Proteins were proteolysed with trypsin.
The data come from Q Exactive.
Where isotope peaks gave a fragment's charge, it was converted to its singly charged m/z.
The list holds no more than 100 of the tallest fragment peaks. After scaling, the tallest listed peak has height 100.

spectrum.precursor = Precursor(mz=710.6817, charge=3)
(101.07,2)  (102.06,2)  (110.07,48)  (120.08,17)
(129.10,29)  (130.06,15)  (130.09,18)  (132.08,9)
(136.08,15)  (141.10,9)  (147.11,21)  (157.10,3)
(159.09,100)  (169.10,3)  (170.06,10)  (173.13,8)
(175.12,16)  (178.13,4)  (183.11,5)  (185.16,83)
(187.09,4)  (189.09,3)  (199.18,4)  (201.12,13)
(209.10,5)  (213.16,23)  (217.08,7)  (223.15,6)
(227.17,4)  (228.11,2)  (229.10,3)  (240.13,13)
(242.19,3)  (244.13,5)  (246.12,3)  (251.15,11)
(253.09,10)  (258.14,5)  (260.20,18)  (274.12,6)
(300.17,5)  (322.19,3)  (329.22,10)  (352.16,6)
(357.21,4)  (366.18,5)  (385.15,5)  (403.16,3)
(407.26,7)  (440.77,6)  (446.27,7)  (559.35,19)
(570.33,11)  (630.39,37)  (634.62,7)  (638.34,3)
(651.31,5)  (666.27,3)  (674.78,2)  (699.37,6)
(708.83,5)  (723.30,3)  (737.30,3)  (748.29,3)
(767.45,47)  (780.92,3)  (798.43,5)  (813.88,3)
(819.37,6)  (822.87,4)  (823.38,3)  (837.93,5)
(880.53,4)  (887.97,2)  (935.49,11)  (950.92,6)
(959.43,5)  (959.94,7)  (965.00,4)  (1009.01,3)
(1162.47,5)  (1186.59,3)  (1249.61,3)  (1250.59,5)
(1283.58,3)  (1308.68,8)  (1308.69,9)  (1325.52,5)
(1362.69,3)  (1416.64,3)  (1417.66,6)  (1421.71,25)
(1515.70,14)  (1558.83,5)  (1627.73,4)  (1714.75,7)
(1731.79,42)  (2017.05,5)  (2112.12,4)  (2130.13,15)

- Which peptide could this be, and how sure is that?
  VLWSEVDDNHHVEYFLK (prob. 0.99)

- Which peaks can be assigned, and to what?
  - 102.06: E immonium
- 110.07: H immonium
- 120.08: F immonium
- 129.10: y1-H2O
- 130.09: y1-NH3
- 136.08: Y immonium
- 147.11: y1
- 159.09: W immonium
- 185.16: a2
- 189.09: SE-CO internal
- 213.16: b2
- 217.08: SE internal
- 242.19: y2-H2O
- 246.12: WS-CO internal
- 260.20: y2
- 274.12: WS internal
- 300.17: LW internal
- 366.18: HVE internal
- 385.15: WSE-H2O internal
- 403.16: WSE internal
- 407.26: y3
- 570.33: y4
- 651.31: y10++
- 699.37: y5
- 708.83: y11++
- 798.43: y6
- 813.88: y13-H2O++
- 935.49: y7
- 950.92: y15-NH3++
- 959.43: y15++
- 1186.59: y9
- 1416.64: y11
- 1515.70: y12
- 1627.73: y13-NH3
- 1714.75: y14-NH3
- 1731.79: y14

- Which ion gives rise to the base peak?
  The ion observed at m/z 159.09 is W immonium. It represents the immonium ion of tryptophan.

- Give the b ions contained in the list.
  b2.

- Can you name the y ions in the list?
  y1, y2, y3, y4, y5, y6, y7, y9, y10, y11, y12, y14 and y15.